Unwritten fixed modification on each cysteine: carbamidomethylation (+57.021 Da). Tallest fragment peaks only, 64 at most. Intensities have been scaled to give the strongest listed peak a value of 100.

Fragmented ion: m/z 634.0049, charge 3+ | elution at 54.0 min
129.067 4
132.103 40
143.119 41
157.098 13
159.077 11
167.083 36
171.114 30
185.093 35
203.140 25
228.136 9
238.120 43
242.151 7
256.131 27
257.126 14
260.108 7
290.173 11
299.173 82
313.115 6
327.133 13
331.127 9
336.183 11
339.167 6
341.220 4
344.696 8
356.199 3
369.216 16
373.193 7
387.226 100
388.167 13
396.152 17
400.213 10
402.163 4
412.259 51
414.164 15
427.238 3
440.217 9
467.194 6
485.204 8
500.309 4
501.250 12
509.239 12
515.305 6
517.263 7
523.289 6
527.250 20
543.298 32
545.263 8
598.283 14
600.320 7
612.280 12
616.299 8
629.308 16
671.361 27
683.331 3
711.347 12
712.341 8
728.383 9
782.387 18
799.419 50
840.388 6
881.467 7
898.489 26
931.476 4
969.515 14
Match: AVQLMQQVASN(+0.98)GATLPSAL 99%
Mods: deamidation on N11
Chemical formula: C81H138N22O28S
Share of listed intensity explained: 76%
Protein match: BAR/IMD domain-containing adapter protein 2 (BAIAP2, Q9UQB8)
Residues: 240-258
Organism: Homo sapiens
Order not shown by the fragments: A1-V2, S10-T14
Peak identities:
m/z 132.103: y1
m/z 203.140: y2
m/z 290.173: y3
m/z 387.226: y4
m/z 500.309: y5
m/z 931.476: y10
m/z 171.114: b2
m/z 299.173: b3
m/z 412.259: b4
m/z 543.298: b5
m/z 671.361: b6
m/z 799.419: b7
m/z 898.489: b8
m/z 969.515: b9
m/z 369.216: y4-H2O
m/z 782.387: b7-NH3
m/z 881.467: b8-NH3
m/z 143.119: a2
m/z 515.305: a5
m/z 129.067: GA internal
m/z 157.098: PS-CO internal
m/z 159.077: AS internal
m/z 167.083: PS-H2O internal
m/z 185.093: PS internal
m/z 228.136: VQ internal
m/z 238.120: PSA-H2O internal
m/z 242.151: QL internal
m/z 256.131: PSA internal
m/z 257.126: QQ internal
m/z 260.108: MQ internal
m/z 331.127: ASN(+0.98)G internal
m/z 341.220: VQL internal
m/z 373.193: QLM internal
m/z 388.167: MQQ internal
m/z 501.250: QLMQ internal

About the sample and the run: Species of origin: Homo sapiens. The experiment used HCD for fragmentation.